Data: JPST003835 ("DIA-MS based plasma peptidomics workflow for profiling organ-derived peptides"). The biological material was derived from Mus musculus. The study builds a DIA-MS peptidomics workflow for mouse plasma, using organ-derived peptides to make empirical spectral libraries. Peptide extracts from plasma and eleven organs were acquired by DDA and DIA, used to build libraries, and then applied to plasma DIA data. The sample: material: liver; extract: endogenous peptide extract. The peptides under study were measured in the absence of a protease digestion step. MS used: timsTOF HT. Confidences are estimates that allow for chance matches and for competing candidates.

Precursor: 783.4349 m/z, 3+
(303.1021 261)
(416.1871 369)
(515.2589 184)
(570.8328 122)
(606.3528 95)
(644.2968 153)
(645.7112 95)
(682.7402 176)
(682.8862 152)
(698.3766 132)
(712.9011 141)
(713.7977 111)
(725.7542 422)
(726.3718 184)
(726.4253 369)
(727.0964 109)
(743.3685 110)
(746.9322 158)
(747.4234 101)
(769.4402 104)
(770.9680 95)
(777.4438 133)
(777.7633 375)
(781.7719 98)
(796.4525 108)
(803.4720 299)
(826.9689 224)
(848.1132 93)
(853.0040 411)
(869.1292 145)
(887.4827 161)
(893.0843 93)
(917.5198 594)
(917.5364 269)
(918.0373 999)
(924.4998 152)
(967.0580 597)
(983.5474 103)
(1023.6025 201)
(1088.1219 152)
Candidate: [Acetyl]-MELVEVLKRGVQQVTGHGGLR (confidence 0.99)
Mods: acetylation on the N-terminus | Elemental formula: C101H174N32O30S | Theoretical neutral mass: 2347.2794 Da | Precursor mass error: +1.5 ppm | Bonds covered: 11 of 20 | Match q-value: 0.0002 | Neutral mass: 2347.283 Da | Residues the ladder does not order: G10-Q12, V14-R21
Fragment assignments: b2 303.1021, b3 416.1871, b4 515.2589, b9^2 570.8328, b5 644.2968, y19^3 682.7402, y13^2 682.8862, b12^2 712.9011, y20^3 725.7542, b6 743.3685, y14^2 746.9322, parent-H2O^3 777.4438, parent-NH3^3 777.7633, y8 796.4525, y15^2 803.4720, y16^2 853.0040, y17^2 917.5198, y9 924.4998, y18^2 967.0580, y19^2 1023.6025, y20^2 1088.1219